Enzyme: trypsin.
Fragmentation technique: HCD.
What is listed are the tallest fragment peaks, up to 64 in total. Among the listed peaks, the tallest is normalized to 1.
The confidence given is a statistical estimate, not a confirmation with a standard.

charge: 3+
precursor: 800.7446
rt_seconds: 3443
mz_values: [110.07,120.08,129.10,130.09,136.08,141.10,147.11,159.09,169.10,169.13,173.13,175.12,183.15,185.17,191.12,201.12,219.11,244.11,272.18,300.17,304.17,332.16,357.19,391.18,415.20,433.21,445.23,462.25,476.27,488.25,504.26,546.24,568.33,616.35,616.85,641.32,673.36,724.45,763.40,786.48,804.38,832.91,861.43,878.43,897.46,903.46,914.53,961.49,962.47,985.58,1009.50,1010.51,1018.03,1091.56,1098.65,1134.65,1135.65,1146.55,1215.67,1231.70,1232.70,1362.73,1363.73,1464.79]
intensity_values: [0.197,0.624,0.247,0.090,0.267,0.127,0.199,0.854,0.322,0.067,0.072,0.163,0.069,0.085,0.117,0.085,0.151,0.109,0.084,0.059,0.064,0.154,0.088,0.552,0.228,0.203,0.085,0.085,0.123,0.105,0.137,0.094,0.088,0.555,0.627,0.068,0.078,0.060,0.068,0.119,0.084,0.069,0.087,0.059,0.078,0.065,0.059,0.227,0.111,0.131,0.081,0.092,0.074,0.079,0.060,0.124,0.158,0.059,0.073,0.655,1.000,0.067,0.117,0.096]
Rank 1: FAFLSLGRPEYLQDSDIVSSR
Assignment confidence: 90%
Precursor mass error: -0.1 ppm
Intensity explained: 20%
Bonds covered: 8 of 20
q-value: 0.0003
Labelled peaks: 120.08 (imm(F)), 136.08 (imm(Y)), 175.12 (y(1)), 191.12 (a(2)), 219.11 (b(2)), 332.16 (y(3)-17), 763.40 (y(7)), 832.91 (y(14)^2), 861.43 (y(15)^2), 878.43 (y(8)), 961.49 (y(17)^2), 1009.50 (y(18)-17^2), 1018.03 (y(18)^2), 1091.56 (y(19)^2)
Further peaks fit a co-eluting peptide: FGWIVPAYTMPPNAQHVTVLR [z=3] - 391.18 (b(3)), 504.26 (b(4)), 724.45 (y(6)), 1231.70 (y(11))